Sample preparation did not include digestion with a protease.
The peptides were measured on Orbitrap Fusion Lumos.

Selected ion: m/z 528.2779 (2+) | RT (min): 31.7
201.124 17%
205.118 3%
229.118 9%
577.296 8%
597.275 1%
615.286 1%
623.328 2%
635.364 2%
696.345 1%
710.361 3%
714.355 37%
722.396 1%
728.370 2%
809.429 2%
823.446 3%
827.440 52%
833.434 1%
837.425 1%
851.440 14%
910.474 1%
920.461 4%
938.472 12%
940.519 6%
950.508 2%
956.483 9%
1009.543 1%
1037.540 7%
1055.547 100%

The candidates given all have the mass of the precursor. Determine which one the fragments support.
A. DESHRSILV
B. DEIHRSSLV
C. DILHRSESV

C fits best. Compare the matched b and y ions: 2 for A, 2 for B and 10 for C.

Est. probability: 99%
Explained peaks:
- a2, 201.124
- y2, 205.118
- b2, 229.118
- y5, 577.296
- b5, 635.364
- y6-H2O, 696.345
- y6, 714.355
- b6, 722.396
- y7-H2O, 809.429
- a7, 823.446
- y7, 827.440
- b7-H2O, 833.434
- b7, 851.440
- a8, 910.474
- b8-H2O, 920.461
- b8, 938.472
- y8, 940.519
- p, 1055.547